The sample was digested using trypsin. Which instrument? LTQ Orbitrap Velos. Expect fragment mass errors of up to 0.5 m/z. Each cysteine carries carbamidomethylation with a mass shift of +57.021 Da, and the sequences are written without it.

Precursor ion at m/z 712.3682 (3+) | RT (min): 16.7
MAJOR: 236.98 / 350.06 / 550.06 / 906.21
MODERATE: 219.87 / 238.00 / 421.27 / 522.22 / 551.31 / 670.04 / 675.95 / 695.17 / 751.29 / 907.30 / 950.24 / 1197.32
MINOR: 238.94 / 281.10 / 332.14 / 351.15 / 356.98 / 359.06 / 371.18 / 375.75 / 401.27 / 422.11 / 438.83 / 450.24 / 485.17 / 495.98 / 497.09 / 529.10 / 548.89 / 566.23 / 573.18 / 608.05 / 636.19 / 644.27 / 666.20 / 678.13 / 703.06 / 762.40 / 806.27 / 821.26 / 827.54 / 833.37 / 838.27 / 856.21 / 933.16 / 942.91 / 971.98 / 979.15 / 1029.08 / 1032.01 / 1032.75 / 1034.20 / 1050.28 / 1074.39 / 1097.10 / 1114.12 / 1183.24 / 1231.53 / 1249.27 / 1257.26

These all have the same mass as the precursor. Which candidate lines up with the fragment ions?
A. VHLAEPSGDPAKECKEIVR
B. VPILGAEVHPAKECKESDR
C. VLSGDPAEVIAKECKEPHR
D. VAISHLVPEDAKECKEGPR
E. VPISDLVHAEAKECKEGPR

The answer is A. Matched b and y ions by option: 10 for A, 2 for B, 2 for C, 3 for D and 2 for E.

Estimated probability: 0.99
Peak assignments:
- 236.98: b2
- 332.14: b3-H2O
- 350.06: b3
- 351.15: b3 M+1
- 421.27: b4
- 422.11: b4 M+1
- 497.09: y13^3+
- 522.22: a5 or y8-H2O^2+
- 550.06: b5
- 644.27: y5
- 666.20: b13^2+
- 906.21: b9
- 907.30: b9 M+1
- 950.24: y17^2+
- 1074.39: b11